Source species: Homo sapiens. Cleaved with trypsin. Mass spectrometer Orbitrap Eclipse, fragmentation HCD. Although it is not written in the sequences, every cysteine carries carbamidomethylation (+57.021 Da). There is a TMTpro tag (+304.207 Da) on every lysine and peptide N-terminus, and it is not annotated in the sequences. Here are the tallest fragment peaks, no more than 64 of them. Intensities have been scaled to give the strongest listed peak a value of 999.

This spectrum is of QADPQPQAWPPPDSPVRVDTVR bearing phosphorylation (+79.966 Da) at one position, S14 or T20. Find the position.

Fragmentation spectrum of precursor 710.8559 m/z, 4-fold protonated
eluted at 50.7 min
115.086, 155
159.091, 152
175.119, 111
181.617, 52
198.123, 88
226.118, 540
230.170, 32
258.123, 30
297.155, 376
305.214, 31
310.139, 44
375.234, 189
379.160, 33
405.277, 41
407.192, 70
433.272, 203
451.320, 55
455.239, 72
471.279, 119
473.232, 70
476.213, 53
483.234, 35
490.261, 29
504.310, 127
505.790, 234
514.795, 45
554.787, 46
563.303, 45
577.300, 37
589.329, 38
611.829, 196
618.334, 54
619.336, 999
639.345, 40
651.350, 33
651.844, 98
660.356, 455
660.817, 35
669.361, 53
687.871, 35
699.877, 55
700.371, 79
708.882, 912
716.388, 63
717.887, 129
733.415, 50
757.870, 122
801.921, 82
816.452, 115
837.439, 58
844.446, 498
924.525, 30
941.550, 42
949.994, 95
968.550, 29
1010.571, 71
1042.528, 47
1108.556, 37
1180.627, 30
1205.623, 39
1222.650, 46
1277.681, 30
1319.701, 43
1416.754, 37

ion(s): y3 at 375.234, y8(2+) at 471.279 and y8 at 941.550 | fits: S14 | does not fit: T20. Site = S14; peptide = QADPQPQAWPPPDS(ph)PVRVDTVR.

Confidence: confident, 99%
Identified fragments: b3 = 619.336; y13-98(2+) = 708.882; int PQ = 226.118; b5 = 844.446; y12-98(2+) = 660.356; int PQA = 297.155; y9-98(2+) = 505.790; b1 = 433.272; y11-98(2+) = 611.829; y3 = 375.234; W immonium = 159.091; b2 = 504.310; y13(2+) = 757.870; y8(2+) = 471.279; a5 = 816.452; y1 = 175.119; y17-98(2+) = 949.994; int PQ-28 = 198.123; y14-98(2+) = 801.921; y9-98 = 1010.571; int PPPD = 407.192; y12(3+) = 473.232; b4 = 716.388; y15-98(2+) = 837.439; y11-98 = 1222.650; y10-98(2+) = 563.303; int PPD = 310.139; y12-98 = 1319.701; y8 = 941.550; a1 = 405.277; y5 = 589.329; y13-98 = 1416.754; y9 = 1108.556; int PQAW = 483.234; y11(2+) = 660.817; intact tag = 305.214; y8-17 = 924.525; int AW = 258.123; y4 = 490.261